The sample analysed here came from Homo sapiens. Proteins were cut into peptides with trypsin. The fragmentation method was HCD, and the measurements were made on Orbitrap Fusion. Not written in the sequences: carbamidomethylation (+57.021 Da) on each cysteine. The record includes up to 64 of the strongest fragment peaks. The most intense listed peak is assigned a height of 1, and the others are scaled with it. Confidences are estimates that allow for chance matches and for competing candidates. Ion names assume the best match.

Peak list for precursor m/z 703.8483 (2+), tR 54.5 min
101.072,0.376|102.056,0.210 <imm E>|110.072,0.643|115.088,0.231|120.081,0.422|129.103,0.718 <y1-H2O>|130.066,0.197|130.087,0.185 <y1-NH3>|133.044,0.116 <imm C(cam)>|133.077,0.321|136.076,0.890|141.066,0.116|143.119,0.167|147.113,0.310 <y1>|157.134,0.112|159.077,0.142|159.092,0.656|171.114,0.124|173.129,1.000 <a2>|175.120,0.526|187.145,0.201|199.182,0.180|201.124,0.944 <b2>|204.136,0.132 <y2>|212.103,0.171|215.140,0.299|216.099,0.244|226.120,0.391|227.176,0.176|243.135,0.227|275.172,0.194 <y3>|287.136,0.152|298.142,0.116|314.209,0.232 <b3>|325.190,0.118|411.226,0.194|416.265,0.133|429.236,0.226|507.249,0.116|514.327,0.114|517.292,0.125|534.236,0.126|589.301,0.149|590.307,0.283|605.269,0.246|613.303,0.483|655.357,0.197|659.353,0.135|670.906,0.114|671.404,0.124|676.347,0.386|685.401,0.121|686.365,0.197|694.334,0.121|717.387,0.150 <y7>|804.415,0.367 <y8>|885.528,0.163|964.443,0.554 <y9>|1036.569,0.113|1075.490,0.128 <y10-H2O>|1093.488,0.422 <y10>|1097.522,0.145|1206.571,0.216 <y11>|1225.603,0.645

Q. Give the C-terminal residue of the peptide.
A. Lysine (K).

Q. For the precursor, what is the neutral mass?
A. By the relation M = (m/z − 1.00728) × 2, M is 1405.682 Da.

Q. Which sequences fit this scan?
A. SLLECSAEEIAGK (very strong)

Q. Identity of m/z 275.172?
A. For m/z 275.172, the assignment is y3: the last 3 residues (AGK), charge 1+.

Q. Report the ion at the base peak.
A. The ion a2 gives the peak at m/z 173.129; it corresponds to the first 2 residues (SL), charge 1+, minus CO.

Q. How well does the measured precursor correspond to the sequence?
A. The expected m/z is 703.8452, making the error +4.4 ppm.

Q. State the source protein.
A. E3 ubiquitin-protein ligase UBR2 (UBR2, Q8IWV8), residues 15 to 27.